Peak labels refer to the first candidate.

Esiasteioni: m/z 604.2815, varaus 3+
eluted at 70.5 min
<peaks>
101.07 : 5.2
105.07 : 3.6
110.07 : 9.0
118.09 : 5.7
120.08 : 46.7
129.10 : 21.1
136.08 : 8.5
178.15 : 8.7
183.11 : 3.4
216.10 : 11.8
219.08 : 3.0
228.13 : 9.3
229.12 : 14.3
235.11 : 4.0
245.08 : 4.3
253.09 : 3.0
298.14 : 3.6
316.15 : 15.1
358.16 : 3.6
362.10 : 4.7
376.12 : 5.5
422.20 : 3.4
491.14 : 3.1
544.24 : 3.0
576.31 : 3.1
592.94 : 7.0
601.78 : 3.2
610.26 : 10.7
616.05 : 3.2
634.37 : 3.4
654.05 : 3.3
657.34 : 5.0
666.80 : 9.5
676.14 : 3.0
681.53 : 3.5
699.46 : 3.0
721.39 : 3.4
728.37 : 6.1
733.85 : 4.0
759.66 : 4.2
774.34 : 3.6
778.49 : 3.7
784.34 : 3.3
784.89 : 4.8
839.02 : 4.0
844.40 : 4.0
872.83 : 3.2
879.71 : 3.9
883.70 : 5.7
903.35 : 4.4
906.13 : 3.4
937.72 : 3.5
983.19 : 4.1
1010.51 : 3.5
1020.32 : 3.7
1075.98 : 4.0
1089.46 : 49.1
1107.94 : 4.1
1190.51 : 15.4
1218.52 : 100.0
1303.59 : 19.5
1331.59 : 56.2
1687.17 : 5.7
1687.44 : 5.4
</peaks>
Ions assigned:
mz,ion
118.09,y1
253.09,b2
657.34,b5
728.37,b6
422.20,b7^2
1089.46,b9
1218.52,b10
1331.59,b11
228.13,y2-H2O
229.12,y2-NH3
316.15,y3-NH3
576.31,y5-NH3
774.34,b13-H2O^2
1190.51,a10
1303.59,a11
216.10,internal-SQ
235.11,internal-FS
245.08,internal-DE
358.16,internal-DEL
362.10,internal-DMD
376.12,internal-MDE
491.14,internal-DMDE
101.07,immonium Q
110.07,immonium H
120.08,immonium F
136.08,immonium Y
Matches:
1) HDKYLADMDELFSQV [very high]
Modifications: none | Calculated monoisotopic mass: 1809.8244 Da | Precursor error: -0.9 ppm | Intensity explained: 70% | Measured neutral mass: 1809.823 Da | Residues the ladder does not order: H1-D2, K3-L5, M8-D9, F12-Q14

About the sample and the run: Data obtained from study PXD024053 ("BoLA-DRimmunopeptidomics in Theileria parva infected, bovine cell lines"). Organism: Bos taurus. Cell lysis, BoLA-I depletion then BoLA-DR immunoaffinity capture (ILA-21), acid elution, RP-HPLC fractionation with odd/even pooling; nanoLC-MS/MS on PepMap C18, HCD top20 on Orbitrap Fusion Lumos or Q Exactive HF-X. The peptides under study were measured in the absence of a protease digestion step.